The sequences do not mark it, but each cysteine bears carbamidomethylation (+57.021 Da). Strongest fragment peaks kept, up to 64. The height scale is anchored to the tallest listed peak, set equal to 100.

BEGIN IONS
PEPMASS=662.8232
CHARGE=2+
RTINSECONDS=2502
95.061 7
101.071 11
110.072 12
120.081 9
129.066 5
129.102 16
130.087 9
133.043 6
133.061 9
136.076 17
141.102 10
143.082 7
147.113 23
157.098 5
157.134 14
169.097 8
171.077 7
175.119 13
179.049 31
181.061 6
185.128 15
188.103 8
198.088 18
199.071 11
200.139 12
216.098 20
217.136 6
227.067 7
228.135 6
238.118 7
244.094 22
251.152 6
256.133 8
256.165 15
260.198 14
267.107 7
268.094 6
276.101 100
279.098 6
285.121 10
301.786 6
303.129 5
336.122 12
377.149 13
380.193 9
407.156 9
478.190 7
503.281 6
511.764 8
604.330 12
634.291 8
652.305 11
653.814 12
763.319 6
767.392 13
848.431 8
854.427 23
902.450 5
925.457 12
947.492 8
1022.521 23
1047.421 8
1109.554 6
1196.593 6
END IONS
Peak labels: a1 (101.071), y1-H2O (129.102), y1-NH3 (130.087), Imm-Y (136.076), y1 (147.113), a2 (188.103), b2-H2O (198.088), b2-NH3 (199.071), b2 (216.098), y2 (260.198), b3-H2O (285.121), b3 (303.129), y4 (503.281), y9++ (511.764), y5 (604.330), prec-H2O++ (653.814), y6 (767.392), y7 (854.427), y8 (925.457), y9 (1022.521), b10-H2O (1047.421), y10 (1109.554), y11 (1196.593)
Possible peptides:
1) QSSPASYTNELK (prob. 99%)
Molecular formula: C56H89N15O22 | Theoretical neutral mass: 1323.6307 Da | Share of listed intensity explained: 38% | Bonds covered: 10 of 11 | From protein: LIM domain and actin-binding protein 1 (Lima1, Q9ERG0) | Protein's organism: Mus musculus

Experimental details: Species listed for the study: Bos taurus and Mus musculus. Proteins digested with trypsin/LysC on paramagnetic beads; retinal sections dissolved in SDS/Tris; C18 trap and HSS T3 column, 90 min gradient; Q Exactive HF DDA, positive mode. Sample conditions: material: retina serial section; section number: 5. Proteins were cut into peptides with trypsin. Acquired on Q Exactive HF with HCD.